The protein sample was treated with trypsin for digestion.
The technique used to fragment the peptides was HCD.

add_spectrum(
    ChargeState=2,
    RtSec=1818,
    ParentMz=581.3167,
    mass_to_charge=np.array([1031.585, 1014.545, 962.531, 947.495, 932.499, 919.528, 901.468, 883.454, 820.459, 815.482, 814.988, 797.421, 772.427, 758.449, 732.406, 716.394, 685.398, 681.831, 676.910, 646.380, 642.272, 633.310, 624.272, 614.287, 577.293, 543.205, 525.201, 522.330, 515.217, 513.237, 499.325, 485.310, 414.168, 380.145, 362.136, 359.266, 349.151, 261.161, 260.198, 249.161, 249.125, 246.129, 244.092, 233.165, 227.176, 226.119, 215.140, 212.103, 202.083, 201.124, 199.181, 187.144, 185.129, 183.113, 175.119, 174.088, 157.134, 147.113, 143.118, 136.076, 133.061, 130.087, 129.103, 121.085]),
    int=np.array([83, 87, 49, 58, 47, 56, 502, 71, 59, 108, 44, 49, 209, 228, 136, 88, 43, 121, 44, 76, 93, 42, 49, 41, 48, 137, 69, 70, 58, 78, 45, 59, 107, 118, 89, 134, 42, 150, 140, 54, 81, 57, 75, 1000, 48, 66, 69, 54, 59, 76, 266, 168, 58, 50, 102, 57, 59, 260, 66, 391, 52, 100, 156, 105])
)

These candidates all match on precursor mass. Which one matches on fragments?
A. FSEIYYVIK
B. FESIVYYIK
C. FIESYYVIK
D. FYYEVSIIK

Candidate C, FIESYYVIK. Ion matches (b and y): 6 for A, 4 for B, 9 for C and 3 for D.

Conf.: confident
Peak identities: 233.17 = a(2), 901.47 = y(7), 136.08 = Imm-Y, 147.11 = y(1), 772.43 = y(6), 129.10 = y(1)-H2O, 261.16 = b(2), 260.20 = y(2), 359.27 = y(3), 380.15 = internal ESY, 414.17 = internal SYY, 130.09 = y(1)-NH3, 362.14 = internal ESY-H2O, 1014.55 = y(8), 513.24 = internal SYYV, 883.45 = y(7)-H2O, 522.33 = y(4), 685.40 = y(5)